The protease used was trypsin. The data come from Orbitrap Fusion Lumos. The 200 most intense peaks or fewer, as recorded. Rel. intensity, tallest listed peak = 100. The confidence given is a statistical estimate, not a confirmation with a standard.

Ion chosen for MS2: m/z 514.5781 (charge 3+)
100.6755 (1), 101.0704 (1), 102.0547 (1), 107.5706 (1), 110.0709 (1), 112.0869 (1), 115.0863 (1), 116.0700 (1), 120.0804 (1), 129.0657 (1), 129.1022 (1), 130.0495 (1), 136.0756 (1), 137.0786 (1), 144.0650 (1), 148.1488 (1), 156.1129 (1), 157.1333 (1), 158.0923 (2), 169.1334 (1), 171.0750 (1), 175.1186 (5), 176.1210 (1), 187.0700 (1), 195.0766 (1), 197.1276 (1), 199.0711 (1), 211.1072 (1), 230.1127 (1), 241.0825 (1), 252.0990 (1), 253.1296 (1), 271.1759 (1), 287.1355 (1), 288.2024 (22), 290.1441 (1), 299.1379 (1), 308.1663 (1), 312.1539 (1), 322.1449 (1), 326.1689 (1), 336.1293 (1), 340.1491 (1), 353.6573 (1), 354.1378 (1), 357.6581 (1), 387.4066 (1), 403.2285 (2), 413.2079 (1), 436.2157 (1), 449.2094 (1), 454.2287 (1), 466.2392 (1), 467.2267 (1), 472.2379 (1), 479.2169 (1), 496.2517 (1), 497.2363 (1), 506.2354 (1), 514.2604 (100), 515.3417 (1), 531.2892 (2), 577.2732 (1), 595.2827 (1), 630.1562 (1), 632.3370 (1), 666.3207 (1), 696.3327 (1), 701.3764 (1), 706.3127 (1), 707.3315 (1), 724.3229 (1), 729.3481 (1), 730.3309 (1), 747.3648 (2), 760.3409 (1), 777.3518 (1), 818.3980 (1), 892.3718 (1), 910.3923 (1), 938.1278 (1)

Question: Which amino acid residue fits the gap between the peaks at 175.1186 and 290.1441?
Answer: The residue mass of aspartate (D) is 115.0269, which matches the gap of 115.0255.

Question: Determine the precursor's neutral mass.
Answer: With 1.00728 as the proton mass, (m/z − 1.00728) × 3 = 1540.712 Da.

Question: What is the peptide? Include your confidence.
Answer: ESHLQEADTQIDR (prob. 0.99)

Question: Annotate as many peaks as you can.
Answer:
ion	m/z
y1+	175.1186
y3+	403.2285
y1-NH3+	158.0923
y6+	747.3648
y4+	531.2892
y5+	632.3370
b6+	724.3229
b5+	595.2827
b5-H2O+	577.2732
b3+	354.1378
y2+	290.1441
b8+	910.3923
b6-H2O+	706.3127
a1+	102.0547
b4-H2O+	449.2094
b3-H2O+	336.1293
b4+	467.2267
H immonium	110.0709
y6-H2O+	729.3481
int SHLQ	466.2392
y1+ iso1	176.1210
b2-H2O+	199.0711
Q immonium	101.0704
int TQ	230.1127
y7+	818.3980
b8-H2O+	892.3718
b7-H2O+	777.3518
R-NH3 immonium	112.0869
b6-H2O++	353.6573
a6+	696.3327
int AD	187.0700
y6-NH3+	730.3309

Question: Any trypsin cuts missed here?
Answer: Count: 0.